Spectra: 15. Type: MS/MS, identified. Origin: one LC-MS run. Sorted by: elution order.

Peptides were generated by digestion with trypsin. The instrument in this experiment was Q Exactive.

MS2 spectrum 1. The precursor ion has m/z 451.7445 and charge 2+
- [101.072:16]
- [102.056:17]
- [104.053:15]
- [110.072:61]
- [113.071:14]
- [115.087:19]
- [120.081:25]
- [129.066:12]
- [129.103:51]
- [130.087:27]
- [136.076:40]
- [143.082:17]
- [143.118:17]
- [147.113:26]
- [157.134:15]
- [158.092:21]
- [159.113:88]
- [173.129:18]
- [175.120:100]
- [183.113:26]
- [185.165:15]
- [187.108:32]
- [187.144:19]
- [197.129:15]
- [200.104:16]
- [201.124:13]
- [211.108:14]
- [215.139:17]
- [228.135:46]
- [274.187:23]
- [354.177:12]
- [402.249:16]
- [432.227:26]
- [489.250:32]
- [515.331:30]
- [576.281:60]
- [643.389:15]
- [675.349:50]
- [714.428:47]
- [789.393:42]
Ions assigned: 147.113 (y1), 432.227 (y4), 489.250 (y5), 576.281 (y6), 675.349 (y7), 789.393 (y8), 228.135 (b2), 129.103 (y1-H2O), 130.087 (y1-NH3), 211.108 (b2-NH3), 104.053 (immonium M)
Likeliest peptide: INVSGPGMK
P(correct): 99%
Other contenders: nothing close
Share of listed intensity explained: 33% | Termini: one end was not made by the enzyme

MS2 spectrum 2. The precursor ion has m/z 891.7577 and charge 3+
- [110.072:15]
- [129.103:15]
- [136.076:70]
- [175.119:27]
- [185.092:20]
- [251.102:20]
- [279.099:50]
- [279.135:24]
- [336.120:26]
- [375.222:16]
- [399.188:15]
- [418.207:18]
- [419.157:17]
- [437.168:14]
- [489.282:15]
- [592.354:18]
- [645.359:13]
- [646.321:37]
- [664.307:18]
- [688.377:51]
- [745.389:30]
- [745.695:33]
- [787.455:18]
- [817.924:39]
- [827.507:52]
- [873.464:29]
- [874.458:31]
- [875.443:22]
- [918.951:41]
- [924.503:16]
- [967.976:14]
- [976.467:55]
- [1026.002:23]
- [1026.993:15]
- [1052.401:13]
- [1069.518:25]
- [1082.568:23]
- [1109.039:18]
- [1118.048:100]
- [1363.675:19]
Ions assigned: 175.119 (y1), 688.377 (y8), 924.503 (y10), 1082.568 (y12), 1363.675 (y15), 817.924 (y18 2+), 875.443 (y19 2+), 918.951 (y20 2+), 976.467 (y21 2+), 1026.002 (y22 2+), 1069.518 (y23 2+), 1118.048 (y24 2+), 279.099 (b2), 336.120 (b3), 437.168 (b4), 1109.039 (y24-H2O 2+), 419.157 (b4-H2O), 251.102 (a2), 185.092 (internal PS), 399.188 (internal PSVD), 110.072 (immonium H), 136.076 (immonium Y)
Likeliest peptide: YDGTPSVDSDGTLGSHGTHVGGIAAGSR as its M+2 isotope
P(correct): 99%
Other contenders: nothing close
Share of listed intensity explained: 63%

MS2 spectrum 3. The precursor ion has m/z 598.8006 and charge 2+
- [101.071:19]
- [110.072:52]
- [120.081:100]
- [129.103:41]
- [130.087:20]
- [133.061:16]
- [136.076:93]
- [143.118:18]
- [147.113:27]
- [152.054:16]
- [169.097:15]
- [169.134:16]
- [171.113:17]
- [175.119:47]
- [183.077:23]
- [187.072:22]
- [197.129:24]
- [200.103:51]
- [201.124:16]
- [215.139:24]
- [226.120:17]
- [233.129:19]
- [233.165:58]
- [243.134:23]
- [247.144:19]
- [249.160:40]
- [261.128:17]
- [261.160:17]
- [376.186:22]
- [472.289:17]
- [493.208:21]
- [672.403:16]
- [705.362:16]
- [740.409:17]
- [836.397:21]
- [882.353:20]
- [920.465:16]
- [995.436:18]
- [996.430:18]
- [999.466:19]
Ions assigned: 147.113 (y1), 493.208 (y4), 705.362 (y6), 836.397 (y7), 999.466 (y8), 197.129 (b2), 129.103 (y1-H2O), 130.087 (y1-NH3), 169.134 (a2), 136.076 (immonium Y)
Likeliest peptide: VPYMLVC[+71.0371]GDK as its M+1 isotope
P(correct): 99%
Other contenders: nothing close
Share of listed intensity explained: 27%

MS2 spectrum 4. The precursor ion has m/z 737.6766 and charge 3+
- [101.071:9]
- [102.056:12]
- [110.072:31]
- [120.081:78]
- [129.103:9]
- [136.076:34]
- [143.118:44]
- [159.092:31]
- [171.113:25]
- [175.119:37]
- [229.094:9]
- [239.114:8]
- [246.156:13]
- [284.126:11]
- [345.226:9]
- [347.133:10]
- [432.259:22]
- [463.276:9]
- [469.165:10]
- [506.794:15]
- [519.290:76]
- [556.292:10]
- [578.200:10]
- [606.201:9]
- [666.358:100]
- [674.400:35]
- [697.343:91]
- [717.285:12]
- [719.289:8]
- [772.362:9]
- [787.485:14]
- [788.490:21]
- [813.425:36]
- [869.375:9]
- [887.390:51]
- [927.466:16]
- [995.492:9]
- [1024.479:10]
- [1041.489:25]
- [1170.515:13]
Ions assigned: 175.119 (y1), 246.156 (y2), 345.226 (y3), 432.259 (y4), 519.290 (y5), 666.358 (y6), 813.425 (y7), 927.466 (y8), 171.113 (b2), 556.292 (b5), 772.362 (b7), 887.390 (b8), 1170.515 (b11), 1024.479 (y9-NH3), 869.375 (b8-H2O), 143.118 (a2), 229.094 (internal NN), 239.114 (internal TH), 284.126 (internal PGE), 469.165 (internal HTDD), 102.056 (immonium E), 110.072 (immonium H), 120.081 (immonium F)
Likeliest peptide: AVFTHTDDPGENNFFSSVAR
P(correct): 99%
Other contenders: nothing close
Share of listed intensity explained: 65% | Termini: one end was not made by the enzyme

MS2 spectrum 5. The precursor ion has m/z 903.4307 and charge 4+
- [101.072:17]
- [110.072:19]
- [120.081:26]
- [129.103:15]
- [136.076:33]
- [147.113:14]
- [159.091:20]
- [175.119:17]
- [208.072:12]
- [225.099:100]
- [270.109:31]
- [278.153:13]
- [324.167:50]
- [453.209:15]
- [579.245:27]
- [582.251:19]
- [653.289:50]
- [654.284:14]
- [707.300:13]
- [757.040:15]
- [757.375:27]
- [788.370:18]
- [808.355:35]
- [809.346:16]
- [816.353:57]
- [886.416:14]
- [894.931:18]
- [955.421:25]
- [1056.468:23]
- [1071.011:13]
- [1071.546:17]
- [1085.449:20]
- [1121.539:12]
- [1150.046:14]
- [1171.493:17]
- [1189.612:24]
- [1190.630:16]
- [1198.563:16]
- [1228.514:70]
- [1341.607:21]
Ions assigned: 147.113 (y1), 278.153 (y2), 579.245 (y5), 707.300 (y6), 808.355 (y7), 955.421 (y8), 1056.468 (y9), 1171.493 (y10), 1228.514 (y11), 1341.607 (y12), 1121.539 (y20 2+), 1150.046 (y21 2+), 225.099 (b2), 324.167 (b3), 453.209 (b4), 582.251 (b5), 653.289 (b6), 816.353 (b7), 1085.449 (b10), 757.040 (b21 3+), 129.103 (y1-H2O), 270.109 (internal PGD), 101.072 (immonium Q), 110.072 (immonium H), 120.081 (immonium F), 136.076 (immonium Y), 757.375 (b21 3+ isotope)
Likeliest peptide: SHVEEAYPGDIIGLHNHGTIQIGDTFTQGEDMK as its M+1 isotope
P(correct): 99%
Other contenders: nothing close
Share of listed intensity explained: 78%

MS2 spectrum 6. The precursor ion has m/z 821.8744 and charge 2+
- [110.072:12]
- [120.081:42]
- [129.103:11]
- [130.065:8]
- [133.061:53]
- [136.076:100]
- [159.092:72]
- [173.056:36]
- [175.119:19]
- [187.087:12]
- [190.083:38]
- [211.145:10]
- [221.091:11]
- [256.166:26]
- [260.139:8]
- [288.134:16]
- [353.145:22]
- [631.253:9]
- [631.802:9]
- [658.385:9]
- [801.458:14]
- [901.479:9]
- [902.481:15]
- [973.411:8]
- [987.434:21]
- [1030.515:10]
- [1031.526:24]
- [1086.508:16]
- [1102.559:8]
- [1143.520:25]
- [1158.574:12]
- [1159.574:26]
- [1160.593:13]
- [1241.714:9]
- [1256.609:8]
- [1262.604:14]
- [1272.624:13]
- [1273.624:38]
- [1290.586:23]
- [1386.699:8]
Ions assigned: 133.061 (y1), 190.083 (y2), 353.145 (y3), 987.434 (b8), 1086.508 (b9), 1143.520 (b10), 1290.586 (b11), 173.056 (y2-NH3), 1262.604 (a11), 221.091 (internal YG), 110.072 (immonium H), 120.081 (immonium F), 136.076 (immonium Y), 159.092 (immonium W)
Likeliest peptide: LGWSQYHDVGFYGN
P(correct): 85%
Other contenders: anything else - 15%
Share of listed intensity explained: 58% | Termini: one end was not made by the enzyme

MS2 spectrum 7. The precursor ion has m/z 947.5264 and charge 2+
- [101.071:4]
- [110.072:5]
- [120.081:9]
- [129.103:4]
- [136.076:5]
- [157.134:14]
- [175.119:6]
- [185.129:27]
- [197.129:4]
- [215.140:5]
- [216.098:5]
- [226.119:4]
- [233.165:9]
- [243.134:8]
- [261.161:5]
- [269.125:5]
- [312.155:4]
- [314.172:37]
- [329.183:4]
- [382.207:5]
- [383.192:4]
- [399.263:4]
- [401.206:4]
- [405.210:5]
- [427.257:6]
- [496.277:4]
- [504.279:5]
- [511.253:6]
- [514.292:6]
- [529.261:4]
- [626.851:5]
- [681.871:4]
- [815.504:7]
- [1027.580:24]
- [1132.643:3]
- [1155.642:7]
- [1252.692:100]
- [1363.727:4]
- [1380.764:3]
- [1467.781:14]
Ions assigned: 175.119 (y1), 405.210 (y3), 504.279 (y4), 815.504 (y7), 1027.580 (y9), 1155.642 (y11), 1252.692 (y12), 626.851 (y12 2+), 1380.764 (y13), 1467.781 (y14), 185.129 (b2), 314.172 (b3), 427.257 (b4), 514.292 (b5), 1363.727 (y13-NH3), 681.871 (y13-H2O 2+), 496.277 (b5-H2O), 157.134 (a2), 399.263 (a4), 215.140 (internal IE-CO), 216.098 (internal SQ), 226.119 (internal QP), 243.134 (internal IE), 312.155 (internal PDV), 329.183 (internal ISQ), 383.192 (internal APDV), 101.071 (immonium Q)
Likeliest peptide: AIEISQPGAPDVLVVTER
P(correct): 90%
Other contenders: nothing close
Share of listed intensity explained: 83%

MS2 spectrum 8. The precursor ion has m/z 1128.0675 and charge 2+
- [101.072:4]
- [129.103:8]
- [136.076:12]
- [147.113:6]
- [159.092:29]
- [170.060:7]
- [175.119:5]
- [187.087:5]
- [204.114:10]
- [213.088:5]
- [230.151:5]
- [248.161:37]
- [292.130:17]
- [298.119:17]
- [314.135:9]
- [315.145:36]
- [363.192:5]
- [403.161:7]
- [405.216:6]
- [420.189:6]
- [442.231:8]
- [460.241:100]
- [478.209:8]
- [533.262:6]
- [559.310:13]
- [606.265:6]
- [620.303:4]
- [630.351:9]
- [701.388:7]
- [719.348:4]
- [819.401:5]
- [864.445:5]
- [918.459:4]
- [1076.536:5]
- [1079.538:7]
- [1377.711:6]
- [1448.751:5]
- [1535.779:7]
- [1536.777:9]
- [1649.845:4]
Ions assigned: 147.113 (y1), 248.161 (y2), 363.192 (y3), 460.241 (y4), 559.310 (y5), 630.351 (y6), 701.388 (y7), 864.445 (y8), 1079.538 (y10), 1377.711 (y13), 1448.751 (y14), 1535.779 (y15), 315.145 (b2), 478.209 (b3), 606.265 (b4), 719.348 (b5), 129.103 (y1-H2O), 230.151 (y2-H2O), 442.231 (y4-H2O), 298.119 (b2-NH3), 213.088 (internal PD), 292.130 (internal QY), 314.135 (internal PDT), 405.216 (internal YQL), 420.189 (internal QYQ), 101.072 (immonium Q), 136.076 (immonium Y), 159.092 (immonium W), 1536.777 (y15 isotope)
Likeliest peptide: WQYQLSAGQLSQYAAVPDTK as its M+1 isotope
P(correct): 99%
Other contenders: nothing close
Share of listed intensity explained: 87%

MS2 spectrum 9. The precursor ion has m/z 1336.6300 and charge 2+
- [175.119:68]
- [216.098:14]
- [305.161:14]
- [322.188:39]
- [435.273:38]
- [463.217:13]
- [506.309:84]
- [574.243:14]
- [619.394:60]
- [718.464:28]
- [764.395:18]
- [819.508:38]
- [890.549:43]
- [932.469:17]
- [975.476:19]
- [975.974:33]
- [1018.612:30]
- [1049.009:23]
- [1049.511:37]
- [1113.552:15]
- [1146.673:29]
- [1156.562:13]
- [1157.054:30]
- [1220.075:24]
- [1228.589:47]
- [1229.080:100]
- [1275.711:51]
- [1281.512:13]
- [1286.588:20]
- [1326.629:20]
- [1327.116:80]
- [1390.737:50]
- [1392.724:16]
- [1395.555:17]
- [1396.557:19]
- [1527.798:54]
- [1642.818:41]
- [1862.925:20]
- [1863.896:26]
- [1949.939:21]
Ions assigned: 175.119 (y1), 322.188 (y2), 435.273 (y3), 506.309 (y4), 619.394 (y5), 718.464 (y6), 819.508 (y7), 890.549 (y8), 1018.612 (y9), 1146.673 (y10), 1275.711 (y11), 1390.737 (y12), 1527.798 (y13), 764.395 (y13 2+), 1642.818 (y14), 1862.925 (y16), 1949.939 (y17), 975.476 (y17 2+), 1049.009 (y18 2+), 1156.562 (y20 2+), 1228.589 (y22 2+), 574.243 (b6), 1395.555 (b13), 305.161 (y2-NH3), 1220.075 (y22-NH3 2+), 1326.629 (p-H2O 2+), 1327.116 (p-NH3 2+), 216.098 (internal SQ), 975.974 (y17 2+ isotope), 1049.511 (y18 2+ isotope), 1157.054 (y20 2+ isotope), 1396.557 (b13 isotope)
Likeliest peptide: VDGSSQFSGYDHDEQQATVIALFR as its M+2 isotope
P(correct): 98%
Other contenders: nothing close
Share of listed intensity explained: 84%

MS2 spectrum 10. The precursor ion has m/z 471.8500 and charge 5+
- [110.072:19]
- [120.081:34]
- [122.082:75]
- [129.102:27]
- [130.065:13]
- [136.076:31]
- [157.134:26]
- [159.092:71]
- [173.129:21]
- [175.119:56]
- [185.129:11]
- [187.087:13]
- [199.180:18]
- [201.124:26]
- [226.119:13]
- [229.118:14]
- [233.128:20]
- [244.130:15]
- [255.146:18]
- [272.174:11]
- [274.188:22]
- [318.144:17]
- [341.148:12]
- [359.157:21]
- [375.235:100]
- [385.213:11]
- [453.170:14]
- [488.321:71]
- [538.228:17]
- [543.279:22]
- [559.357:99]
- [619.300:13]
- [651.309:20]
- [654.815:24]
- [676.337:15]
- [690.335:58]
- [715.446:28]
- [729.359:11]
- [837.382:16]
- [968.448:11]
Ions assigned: 175.119 (y1), 274.188 (y2), 375.235 (y3), 488.321 (y4), 559.357 (y5), 715.446 (y7), 244.130 (b2), 359.157 (b3), 543.279 (b5), 729.359 (b6), 619.300 (b10 2+), 654.815 (b11 2+), 690.335 (b12 2+), 226.119 (b2-H2O), 341.148 (b3-H2O), 157.134 (internal LA-CO), 173.129 (internal TV-CO), 185.129 (internal LA), 201.124 (internal TV), 229.118 (internal DL), 318.144 (internal PYG), 110.072 (immonium H), 136.076 (immonium Y), 159.092 (immonium W)
Likeliest peptide: DKDLAWIEEHAAPYGVALTVR as its M+1 isotope
P(correct): 99%
Other contenders: nothing close
Share of listed intensity explained: 71%

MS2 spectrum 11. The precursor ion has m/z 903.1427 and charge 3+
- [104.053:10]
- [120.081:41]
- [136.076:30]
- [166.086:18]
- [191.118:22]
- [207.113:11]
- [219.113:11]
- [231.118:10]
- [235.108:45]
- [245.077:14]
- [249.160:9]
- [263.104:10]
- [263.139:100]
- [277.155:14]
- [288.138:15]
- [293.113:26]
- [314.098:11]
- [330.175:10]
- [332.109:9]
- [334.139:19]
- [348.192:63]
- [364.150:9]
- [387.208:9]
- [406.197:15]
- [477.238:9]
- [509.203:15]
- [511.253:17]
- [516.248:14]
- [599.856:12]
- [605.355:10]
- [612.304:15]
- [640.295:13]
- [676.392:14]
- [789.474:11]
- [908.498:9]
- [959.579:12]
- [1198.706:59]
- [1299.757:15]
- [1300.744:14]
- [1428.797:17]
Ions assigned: 605.355 (y5), 676.392 (y6), 789.474 (y7), 959.579 (y9), 1198.706 (y12), 599.856 (y12 2+), 1299.757 (y13), 1428.797 (y14), 219.113 (b2), 334.139 (b3), 191.118 (a2), 288.138 (internal GVM), 314.098 (internal DES-H2O), 332.109 (internal DES), 387.208 (internal VGVM), 104.053 (immonium M), 120.081 (immonium F)
Likeliest peptide: AFDESIEVGVMVETPAAAVIAHHLAK as its M+2 isotope
P(correct): 90%
Other contenders: nothing close
Share of listed intensity explained: 38%

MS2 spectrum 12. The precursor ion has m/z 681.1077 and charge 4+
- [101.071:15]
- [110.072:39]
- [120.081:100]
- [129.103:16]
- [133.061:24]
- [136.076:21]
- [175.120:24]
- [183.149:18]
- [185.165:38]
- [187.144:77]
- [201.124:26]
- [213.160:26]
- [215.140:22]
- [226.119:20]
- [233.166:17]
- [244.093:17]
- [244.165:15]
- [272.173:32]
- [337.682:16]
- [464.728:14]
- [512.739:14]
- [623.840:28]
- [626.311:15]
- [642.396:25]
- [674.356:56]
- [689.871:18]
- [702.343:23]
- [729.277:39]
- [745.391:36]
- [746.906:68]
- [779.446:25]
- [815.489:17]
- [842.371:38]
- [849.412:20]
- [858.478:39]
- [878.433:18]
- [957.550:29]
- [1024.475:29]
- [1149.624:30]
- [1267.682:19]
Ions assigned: 175.120 (y1), 272.173 (y2), 642.396 (y6), 779.446 (y7), 1267.682 (y12), 746.906 (y14 2+), 745.391 (y21 3+), 729.277 (b6), 842.371 (b7), 689.871 (y13-NH3 2+), 1024.475 (b9-H2O), 512.739 (b9-H2O 2+), 201.124 (internal LS), 226.119 (internal PQ), 101.071 (immonium Q), 110.072 (immonium H), 120.081 (immonium F)
Likeliest peptide: HM[+15.9949]LSDEILSLAPQGGFNLHGSLLPR as its M+3 isotope
P(correct): 90%
Other contenders: nothing close
Share of listed intensity explained: 49%

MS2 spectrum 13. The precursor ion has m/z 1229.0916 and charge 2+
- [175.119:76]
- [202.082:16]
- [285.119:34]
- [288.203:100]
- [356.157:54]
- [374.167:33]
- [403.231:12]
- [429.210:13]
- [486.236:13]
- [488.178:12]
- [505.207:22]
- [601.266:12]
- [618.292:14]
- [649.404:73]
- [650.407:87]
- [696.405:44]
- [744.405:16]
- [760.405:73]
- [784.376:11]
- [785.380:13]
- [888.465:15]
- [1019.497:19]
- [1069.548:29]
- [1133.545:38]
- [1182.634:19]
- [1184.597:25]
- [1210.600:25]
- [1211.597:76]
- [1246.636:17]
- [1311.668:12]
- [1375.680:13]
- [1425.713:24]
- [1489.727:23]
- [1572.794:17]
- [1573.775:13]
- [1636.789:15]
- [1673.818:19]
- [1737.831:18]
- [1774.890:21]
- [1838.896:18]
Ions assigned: 175.119 (y1), 288.203 (y2), 403.231 (y3), 760.405 (y6), 888.465 (y7), 1019.497 (y8), 1133.545 (y9), 1246.636 (y10), 1375.680 (y11), 1489.727 (y12), 1636.789 (y13), 1737.831 (y14), 1838.896 (y15), 202.082 (b2), 374.167 (b4), 505.207 (b5), 618.292 (b6), 696.405 (y6-CH4SO), 1069.548 (y9-CH4SO), 1182.634 (y10-CH4SO), 1311.668 (y11-CH4SO), 1425.713 (y12-CH4SO), 1572.794 (y13-CH4SO), 1774.890 (y15-CH4SO), 285.119 (b3-H2O), 356.157 (b4-H2O), 488.178 (b5-NH3), 601.266 (b6-NH3), 486.236 (internal QPIM[+15.9949])
Likeliest peptide: NSTAMLTTFNEINMQPIM[+15.9949]DLR as its M+1 isotope
P(correct): 98%
Other contenders: nothing close
Share of listed intensity explained: 69%

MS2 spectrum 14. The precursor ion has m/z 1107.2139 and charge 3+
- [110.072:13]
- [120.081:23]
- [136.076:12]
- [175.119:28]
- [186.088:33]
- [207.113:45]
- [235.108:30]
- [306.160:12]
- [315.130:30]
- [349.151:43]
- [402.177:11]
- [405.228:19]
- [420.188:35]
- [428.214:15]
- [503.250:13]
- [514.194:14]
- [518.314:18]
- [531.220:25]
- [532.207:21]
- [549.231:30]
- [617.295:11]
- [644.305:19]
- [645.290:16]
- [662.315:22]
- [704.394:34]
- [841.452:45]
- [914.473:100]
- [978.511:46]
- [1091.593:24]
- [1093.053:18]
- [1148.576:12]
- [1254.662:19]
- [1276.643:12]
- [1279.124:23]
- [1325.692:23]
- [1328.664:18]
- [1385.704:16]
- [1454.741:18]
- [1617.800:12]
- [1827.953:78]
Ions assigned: 175.119 (y1), 306.160 (y2), 405.228 (y3), 518.314 (y4), 704.394 (y5), 841.452 (y6), 978.511 (y7), 1091.593 (y8), 1254.662 (y9), 1325.692 (y10), 1454.741 (y11), 1617.800 (y12), 1827.953 (y14), 914.473 (y14 2+), 1093.053 (y18 2+), 1279.124 (y21 2+), 1328.664 (y22 2+), 235.108 (b2), 349.151 (b3), 420.188 (b4), 549.231 (b5), 662.315 (b6), 1148.576 (y19-NH3 2+), 402.177 (b4-H2O), 531.220 (b5-H2O), 532.207 (b5-NH3), 644.305 (b6-H2O), 645.290 (b6-NH3), 207.113 (a2), 186.088 (internal NA), 315.130 (internal NAE), 428.214 (internal NAEL), 503.250 (internal PLYE), 110.072 (immonium H), 120.081 (immonium F), 136.076 (immonium Y)
Likeliest peptide: SFNAELVDEQGNSVPLYEAYLHHWIVMR as its M+2 isotope
P(correct): 99%
Other contenders: nothing close
Share of listed intensity explained: 95% | Protein match: Stress up-regulated Nod 19 (PIB30_056934, A0ABU6TL44)

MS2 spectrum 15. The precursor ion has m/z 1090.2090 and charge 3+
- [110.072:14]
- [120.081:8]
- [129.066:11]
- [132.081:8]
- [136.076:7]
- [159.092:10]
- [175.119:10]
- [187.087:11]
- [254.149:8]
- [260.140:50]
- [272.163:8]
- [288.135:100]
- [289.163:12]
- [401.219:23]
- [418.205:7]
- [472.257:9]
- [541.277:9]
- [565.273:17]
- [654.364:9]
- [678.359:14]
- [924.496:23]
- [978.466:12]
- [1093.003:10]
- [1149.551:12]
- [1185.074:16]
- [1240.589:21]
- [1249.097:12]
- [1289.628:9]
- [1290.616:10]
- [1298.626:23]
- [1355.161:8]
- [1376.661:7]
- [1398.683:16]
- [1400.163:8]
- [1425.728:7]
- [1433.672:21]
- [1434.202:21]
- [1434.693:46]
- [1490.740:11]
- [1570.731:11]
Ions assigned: 175.119 (y1), 289.163 (y2), 418.205 (y3), 565.273 (y4), 678.359 (y5), 924.496 (y7), 1289.628 (y10), 1376.661 (y11), 1433.672 (y12), 1570.731 (y13), 978.466 (y16 2+), 1093.003 (y18 2+), 1149.551 (y19 2+), 1185.074 (y20 2+), 1249.097 (y21 2+), 1298.626 (y22 2+), 1355.161 (y23 2+), 1398.683 (y24 2+), 1434.202 (y25 2+), 1490.740 (y26 2+), 288.135 (b2), 401.219 (b3), 472.257 (b4), 1425.728 (b25 2+), 1240.589 (y21-NH3 2+), 541.277 (b5-H2O), 654.364 (b6-H2O), 260.140 (a2), 254.149 (internal IAS-H2O), 272.163 (internal IAS), 110.072 (immonium H), 120.081 (immonium F), 136.076 (immonium Y), 159.092 (immonium W), 1434.693 (y25 2+ isotope)
Likeliest peptide: TWIASLVQALNDKEQHGSSYDFVIFENR as its M+1 isotope
P(correct): 99%
Other contenders: nothing close
Share of listed intensity explained: 93%